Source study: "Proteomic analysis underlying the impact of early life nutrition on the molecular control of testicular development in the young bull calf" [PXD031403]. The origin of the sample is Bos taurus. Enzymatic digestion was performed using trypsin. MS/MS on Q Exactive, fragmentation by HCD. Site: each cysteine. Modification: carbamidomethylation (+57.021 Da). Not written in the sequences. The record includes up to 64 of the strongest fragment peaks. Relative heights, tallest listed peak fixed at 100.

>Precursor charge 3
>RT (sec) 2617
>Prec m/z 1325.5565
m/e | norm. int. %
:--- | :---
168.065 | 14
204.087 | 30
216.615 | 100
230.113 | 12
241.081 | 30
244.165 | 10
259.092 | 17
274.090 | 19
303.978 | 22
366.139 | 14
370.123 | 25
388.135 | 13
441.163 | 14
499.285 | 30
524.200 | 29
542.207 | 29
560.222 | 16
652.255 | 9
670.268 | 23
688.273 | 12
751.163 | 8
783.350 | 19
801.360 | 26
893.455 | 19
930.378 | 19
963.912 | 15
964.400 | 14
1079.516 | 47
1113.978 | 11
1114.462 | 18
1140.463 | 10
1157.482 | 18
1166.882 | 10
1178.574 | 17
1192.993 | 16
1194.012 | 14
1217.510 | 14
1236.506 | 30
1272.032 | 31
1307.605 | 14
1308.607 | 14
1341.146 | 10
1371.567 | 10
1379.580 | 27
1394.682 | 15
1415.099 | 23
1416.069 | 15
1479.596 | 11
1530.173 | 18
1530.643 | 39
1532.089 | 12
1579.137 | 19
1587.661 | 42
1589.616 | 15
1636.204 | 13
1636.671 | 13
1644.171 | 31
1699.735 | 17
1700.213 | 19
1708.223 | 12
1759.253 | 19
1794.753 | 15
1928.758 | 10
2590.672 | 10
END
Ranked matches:
  EEEATQIDTEASQASASGQDNCEESEVGEGEAHGPTPK, probability 0.99
Mass error: -1.0 ppm | Explained intensity: 58% | Backbone bonds with an ion: 21 of 37 | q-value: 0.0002 | Protein: Niban apoptosis regulator 1 (NIBAN1, F1N2F1) | Position in protein: 853-890 | Precursor neutral mass: 3973.648 Da | Order not fixed by the main ion series: A4-T5, D8-T9, S12-Q13, G18-D20, N21-E24, G28-E29, G30-H33, G34-T36, P37-K38
Fragment assignments: y2 244.165; y5 499.285; y9 893.455; y11 1079.516; y12 1178.574; y13 1307.605; y14 1394.682; y18++ 963.912; y21++ 1113.978; y22++ 1157.482; y23++ 1192.993; y24++ 1236.506; y25++ 1272.032; y27++ 1379.580; y28++ 1415.099; y29++ 1479.596; y31++ 1587.661; y32++ 1644.171; y33++ 1708.223; b2 259.092; b3 388.135; b5 560.222; b6 688.273; b7 801.360; b11 1217.510; y17-H2O 1794.753; y31-NH3++ 1579.137; y33-NH3++ 1699.735; b2-H2O 241.081; b3-H2O 370.123; b4-H2O 441.163; b5-H2O 542.207; b6-H2O 670.268; b7-H2O 783.350; internal TQ 230.113; y13 13C 1308.607